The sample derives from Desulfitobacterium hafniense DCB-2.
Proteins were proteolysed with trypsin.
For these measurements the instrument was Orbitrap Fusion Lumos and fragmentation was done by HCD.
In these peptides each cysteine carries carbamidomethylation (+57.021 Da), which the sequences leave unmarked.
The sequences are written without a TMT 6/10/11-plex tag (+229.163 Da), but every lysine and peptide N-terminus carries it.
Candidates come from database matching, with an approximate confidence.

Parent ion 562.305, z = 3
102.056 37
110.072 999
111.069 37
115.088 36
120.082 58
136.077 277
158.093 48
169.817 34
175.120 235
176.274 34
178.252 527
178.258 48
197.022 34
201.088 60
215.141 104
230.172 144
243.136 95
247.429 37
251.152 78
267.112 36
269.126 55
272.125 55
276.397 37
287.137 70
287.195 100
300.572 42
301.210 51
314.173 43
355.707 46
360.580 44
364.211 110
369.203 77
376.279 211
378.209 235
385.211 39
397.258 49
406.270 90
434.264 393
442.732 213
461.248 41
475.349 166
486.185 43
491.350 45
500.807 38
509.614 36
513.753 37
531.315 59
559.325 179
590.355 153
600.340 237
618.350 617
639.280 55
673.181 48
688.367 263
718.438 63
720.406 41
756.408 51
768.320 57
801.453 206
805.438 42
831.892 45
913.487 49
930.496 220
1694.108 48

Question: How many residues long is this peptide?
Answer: Its length is 13 residues.

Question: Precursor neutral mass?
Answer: 1683.893 Da, from (m/z − 1.00728) × 3.

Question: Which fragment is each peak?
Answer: 175.120 y_1 +R, 559.325 y_5, 688.367 y_6 +E, 801.453 y_7 +I, 930.496 y_8 +E, 287.195 b_1 +G, 434.264 b_2 +F, 531.315 b_3 +P, 618.350 b_4 +S, 378.209 b_5²⁺ +H, 442.732 b_6²⁺ +E, 158.093 y_1-NH3, 287.137 y_2-NH3, 600.340 b_4-H2O, 369.203 b_5-H2O²⁺, 406.270 a_2, 590.355 a_4, 201.088 int EA, 215.141 int EI-CO, 243.136 int EI, 267.112 int HE, 272.125 int EAA, 314.173 int IEA, 385.211 int IEAA, 102.056 Imm-E, 110.072 Imm-H, 120.082 Imm-F, 230.172 cleaved tag

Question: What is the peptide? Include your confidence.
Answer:
  GFPSHEIEAAIER (very strong)

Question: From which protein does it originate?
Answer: Regulatory protein RecX (recX, B8G067), residues 30 to 42.

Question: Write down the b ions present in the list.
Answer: b1, b2, b3, b4, b5 and b6.

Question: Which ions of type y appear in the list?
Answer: y1, y5, y6, y7 and y8.

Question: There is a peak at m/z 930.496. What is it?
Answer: The ion y_8 gives the peak at m/z 930.496; it corresponds to the last 8 residues (EIEAAIER), charge 1+.